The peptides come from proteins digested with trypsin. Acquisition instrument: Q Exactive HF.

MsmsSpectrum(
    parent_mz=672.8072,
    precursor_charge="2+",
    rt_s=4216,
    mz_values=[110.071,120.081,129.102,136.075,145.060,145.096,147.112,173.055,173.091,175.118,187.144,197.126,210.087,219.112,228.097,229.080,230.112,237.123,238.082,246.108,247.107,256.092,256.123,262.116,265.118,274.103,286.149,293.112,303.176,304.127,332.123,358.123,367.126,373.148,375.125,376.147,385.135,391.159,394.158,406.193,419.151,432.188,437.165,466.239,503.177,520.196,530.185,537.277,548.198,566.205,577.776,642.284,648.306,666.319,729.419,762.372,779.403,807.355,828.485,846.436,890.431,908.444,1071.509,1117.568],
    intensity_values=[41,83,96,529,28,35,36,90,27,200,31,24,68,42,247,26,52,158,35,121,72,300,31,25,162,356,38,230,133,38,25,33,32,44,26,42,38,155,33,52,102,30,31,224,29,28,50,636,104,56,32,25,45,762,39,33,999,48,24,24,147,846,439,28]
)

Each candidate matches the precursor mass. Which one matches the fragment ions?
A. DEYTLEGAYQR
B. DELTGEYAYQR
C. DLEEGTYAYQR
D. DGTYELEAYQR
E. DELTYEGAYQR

DGTYELEAYQR, option D.

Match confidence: 99%
Interpreted peaks:
ion	m/z
y1	175.118
y2	303.176
y3	466.239
y4	537.277
y5	666.319
y6	779.403
y7	908.444
y8	1071.509
b2	173.055
b3	274.103
b4	437.165
b5	566.205
y2-17	286.149
y5-18	648.306
y6-17	762.372
y7-18	890.431
y9-18^2	577.776
b3-18	256.092
b4-18	419.151
b5-18	548.198
a2	145.060
a3	246.108
internal TY-28	237.123
internal TY-18	247.107
internal TY	265.118
internal YE	293.112
internal TYE-18	376.147
internal TYE	394.158
internal YEL	406.193
imm(Y)	136.075